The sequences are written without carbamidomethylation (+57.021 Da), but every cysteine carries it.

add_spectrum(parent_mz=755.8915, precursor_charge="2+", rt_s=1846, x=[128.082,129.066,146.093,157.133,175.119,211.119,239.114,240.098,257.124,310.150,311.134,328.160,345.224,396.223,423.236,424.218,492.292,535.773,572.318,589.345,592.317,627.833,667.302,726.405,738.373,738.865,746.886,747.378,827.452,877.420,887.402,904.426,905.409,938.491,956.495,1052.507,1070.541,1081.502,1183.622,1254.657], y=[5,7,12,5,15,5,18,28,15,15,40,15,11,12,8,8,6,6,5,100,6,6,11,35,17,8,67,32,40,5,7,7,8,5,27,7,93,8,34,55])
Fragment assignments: [(175.119, "y1 +R"), (345.224, "y3 +GI"), (492.292, "y4 +F"), (589.345, "y5 +P"), (726.405, "y6 +H"), (827.452, "y7 +T"), (956.495, "y8 +E"), (1070.541, "y9 +N"), (535.773, "y9^2+"), (1183.622, "y10 +I"), (592.317, "y10^2+"), (1254.657, "y11 +A"), (627.833, "y11^2+"), (257.124, "b2 +QQ"), (328.160, "b3 +A"), (572.318, "y5-NH3"), (938.491, "y8-H2O"), (239.114, "b2-H2O"), (240.098, "b2-NH3"), (310.150, "b3-H2O"), (311.134, "b3-NH3"), (423.236, "b4-H2O"), (424.218, "b4-NH3"), (667.302, "b6-NH3"), (904.426, "b8-H2O"), (905.409, "b8-NH3"), (746.886, "p-H2O^2+"), (747.378, "p-NH3^2+")]
Peptide matches:
1. QQAINETHPFGIR | secure
Mods: none
Calculated mass: 1509.7688 Da
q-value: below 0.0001
Neutral mass: 1509.768 Da
Order not fixed by the main ion series: G11-I12

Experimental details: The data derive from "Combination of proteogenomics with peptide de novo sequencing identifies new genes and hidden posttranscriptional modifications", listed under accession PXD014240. Organism(s): Sordaria macrospora. Proteolysis: trypsin.